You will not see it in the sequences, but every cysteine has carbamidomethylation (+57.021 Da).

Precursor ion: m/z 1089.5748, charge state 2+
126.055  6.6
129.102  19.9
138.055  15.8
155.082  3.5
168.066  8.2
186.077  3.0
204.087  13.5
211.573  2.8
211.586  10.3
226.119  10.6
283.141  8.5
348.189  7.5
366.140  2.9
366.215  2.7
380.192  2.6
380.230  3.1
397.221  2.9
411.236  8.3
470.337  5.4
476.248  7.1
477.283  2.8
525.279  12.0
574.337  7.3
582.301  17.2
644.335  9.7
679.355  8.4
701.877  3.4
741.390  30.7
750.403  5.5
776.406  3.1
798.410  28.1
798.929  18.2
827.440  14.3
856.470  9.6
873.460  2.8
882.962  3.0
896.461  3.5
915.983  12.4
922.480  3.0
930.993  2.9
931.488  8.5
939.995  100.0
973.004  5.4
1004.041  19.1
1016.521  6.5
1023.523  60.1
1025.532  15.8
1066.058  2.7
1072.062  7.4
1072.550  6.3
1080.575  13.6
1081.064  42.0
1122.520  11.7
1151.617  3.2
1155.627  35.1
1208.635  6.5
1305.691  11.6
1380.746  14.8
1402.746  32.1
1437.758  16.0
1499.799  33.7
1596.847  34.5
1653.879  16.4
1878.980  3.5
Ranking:
1) GNKPQGPPPPGKPQGPPAQGGSK 0.99
Modified residues: none
Molecular formula: C95H152N30O29
Calculated mass: 2177.1341 Da
Mass error: +0.4 ppm
Backbone bonds with an ion: 18 of 22
Organism: Homo sapiens
Precursor neutral mass: 2177.135 Da
Stretches of unproven order: G1-N2, P13-Q14, P17-A18
Ions assigned:
| m/z | ion |
|---|---|
| 348.189 | y(4) |
| 476.248 | y(5) |
| 644.335 | y(7) |
| 741.390 | y(8) |
| 798.410 | y(9) |
| 1023.523 | y(11) |
| 1151.617 | y(12) |
| 1208.635 | y(13) |
| 1305.691 | y(14) |
| 1402.746 | y(15) |
| 701.877 | y(15)++ |
| 1499.799 | y(16) |
| 750.403 | y(16)++ |
| 1596.847 | y(17) |
| 798.929 | y(17)++ |
| 1653.879 | y(18) |
| 827.440 | y(18)++ |
| 1878.980 | y(20) |
| 939.995 | y(20)++ |
| 1004.041 | y(21)++ |
| 397.221 | b(4) |
| 525.279 | b(5) |
| 582.301 | b(6) |
| 679.355 | b(7) |
| 776.406 | b(8) |
| 873.460 | b(9) |
| 1155.627 | b(12) |
| 1380.746 | b(14) |
| 1437.758 | b(15) |
| 915.983 | b(19)++ |
| 973.004 | b(21)++ |
| 1016.521 | b(22)++ |
| 129.102 | y(1)-H2O |
| 882.962 | y(19)-NH3++ |
| 930.993 | y(20)-H2O++ |
| 931.488 | y(20)-NH3++ |
| 283.141 | b(3)-NH3 |
| 380.192 | b(4)-NH3 |
| 1080.575 | precursor-H2O++ |
| 1081.064 | precursor-NH3++ |
| 155.082 | internal-GP |
| 226.119 | internal-PQ |
| 380.230 | internal-PPGK |
| 411.236 | internal-KPQG |
| 477.283 | internal-PPPGK |
| 574.337 | internal-PPPPGK |

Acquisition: This one is from Homo sapiens. Sample conditions: material: stimulated saliva; extract: LysC and trypsin digest; method: nano-LC C18 reversed phase, Q Exactive HF, top12 DDA HCD. The spectra were recorded with HCD fragmentation.